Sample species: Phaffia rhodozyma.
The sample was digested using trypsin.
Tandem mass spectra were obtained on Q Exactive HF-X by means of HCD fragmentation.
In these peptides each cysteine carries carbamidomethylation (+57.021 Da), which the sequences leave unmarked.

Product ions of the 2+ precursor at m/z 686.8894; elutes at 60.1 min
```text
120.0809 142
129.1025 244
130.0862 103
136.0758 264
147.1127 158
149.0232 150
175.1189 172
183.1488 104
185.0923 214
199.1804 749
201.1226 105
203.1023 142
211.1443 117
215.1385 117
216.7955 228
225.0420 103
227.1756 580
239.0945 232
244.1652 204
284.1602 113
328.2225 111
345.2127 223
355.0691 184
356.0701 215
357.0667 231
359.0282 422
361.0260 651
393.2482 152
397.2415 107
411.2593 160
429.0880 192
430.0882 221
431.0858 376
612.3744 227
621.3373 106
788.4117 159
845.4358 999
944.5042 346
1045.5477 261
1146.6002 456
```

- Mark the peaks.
  129.10 -> y1-H2O, 130.09 -> y1-NH3, 147.11 -> y1, 185.09 -> internal TT-H2O, 199.18 -> a2, 201.12 -> internal TV, 203.10 -> internal TT, 215.14 -> internal LT, 227.18 -> b2, 244.17 -> y2, 328.22 -> b3, 345.21 -> y3, 411.26 -> b4-H2O, 621.34 -> y12-H2O^2+, 788.41 -> y7, 845.44 -> y8, 944.50 -> y9, 1045.55 -> y10, 1146.60 -> y11

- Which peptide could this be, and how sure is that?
  LLTTVGSQLDTPK 0.99